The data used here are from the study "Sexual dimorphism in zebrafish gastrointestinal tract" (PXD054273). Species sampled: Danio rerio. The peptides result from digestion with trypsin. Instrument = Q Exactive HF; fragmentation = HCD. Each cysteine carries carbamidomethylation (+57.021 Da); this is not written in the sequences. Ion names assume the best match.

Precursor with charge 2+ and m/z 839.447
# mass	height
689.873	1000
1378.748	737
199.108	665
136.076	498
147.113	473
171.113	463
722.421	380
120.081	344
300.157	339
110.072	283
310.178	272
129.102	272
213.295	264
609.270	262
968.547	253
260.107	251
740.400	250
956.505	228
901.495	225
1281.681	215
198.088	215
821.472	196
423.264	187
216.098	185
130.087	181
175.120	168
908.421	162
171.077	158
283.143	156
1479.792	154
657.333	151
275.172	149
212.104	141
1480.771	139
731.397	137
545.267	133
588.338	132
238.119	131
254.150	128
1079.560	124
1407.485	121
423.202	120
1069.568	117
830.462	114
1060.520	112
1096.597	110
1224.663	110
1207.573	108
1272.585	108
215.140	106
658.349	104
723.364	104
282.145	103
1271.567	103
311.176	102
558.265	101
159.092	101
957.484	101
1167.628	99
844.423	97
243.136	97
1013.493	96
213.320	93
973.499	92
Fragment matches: [(120.081, "Imm-F"), (129.102, "y1-H2O"), (130.087, "y1-NH3"), (136.076, "Imm-Y"), (147.113, "y1"), (171.113, "a2"), (199.108, "b2"), (212.104, "int. PGG"), (215.140, "int. LE-CO"), (243.136, "int. LE"), (282.145, "b3-H2O"), (283.143, "int. PGGA"), (300.157, "b3"), (310.178, "y2"), (423.264, "y3"), (558.265, "int. PGGAQF"), (689.873, "y13++"), (722.421, "y6"), (731.397, "y14-H2O++"), (740.400, "y14++"), (821.472, "y7"), (968.547, "y8"), (1013.493, "b11"), (1079.560, "y9-NH3"), (1096.597, "y9"), (1167.628, "y10"), (1224.663, "y11"), (1281.681, "y12"), (1378.748, "y13"), (1479.792, "y14")]
What it could be: {"TPTPGGAQFVGLELYK": 0.99}
Elemental formula: C78H120N18O23
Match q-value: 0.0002
Precursor neutral mass: 1676.879 Da